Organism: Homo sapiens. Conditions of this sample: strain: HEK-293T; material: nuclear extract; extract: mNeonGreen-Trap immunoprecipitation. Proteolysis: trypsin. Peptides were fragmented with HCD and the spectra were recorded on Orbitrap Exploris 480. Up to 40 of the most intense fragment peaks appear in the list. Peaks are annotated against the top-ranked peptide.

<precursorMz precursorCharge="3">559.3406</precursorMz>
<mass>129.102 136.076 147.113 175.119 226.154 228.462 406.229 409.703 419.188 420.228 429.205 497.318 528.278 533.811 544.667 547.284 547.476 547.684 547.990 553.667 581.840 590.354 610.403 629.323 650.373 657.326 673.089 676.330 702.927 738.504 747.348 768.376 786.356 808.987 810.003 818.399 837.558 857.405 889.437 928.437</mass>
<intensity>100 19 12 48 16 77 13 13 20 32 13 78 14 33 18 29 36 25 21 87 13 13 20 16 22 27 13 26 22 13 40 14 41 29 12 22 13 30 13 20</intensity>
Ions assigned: 175.119: y1 +R, 497.318: y4 +PKP, 610.403: y5 +I, 738.504: y6 +K, 837.558: y7 +V, 420.228: b8++, 533.811: b10++ +VK, 590.354: b11++ +I, 702.927: b13++ +PK, 581.840: b11-NH3++, 553.667: prec-NH3+++
Likeliest peptide: RGRPAATEVKIPKPR
Reliability: highly likely, 90%
Could also be: none found
PTMs: none | Formula: C73H130N26O19 | Theoretical neutral mass: 1675.0006 Da | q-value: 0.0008 | Measured neutral mass: 1675.000 Da | Order not fixed by the main ion series: R1-E8, P12-K13
Looks chimeric with: RLEEEEAAAEKEDR, charge 3, m/z 558.94; its peaks: 419.188: y3, 528.278: b4, 547.284: y4, 657.326: b5, 676.330: y5, 818.399: y7, 857.405: b7, 889.437: y8, 928.437: b8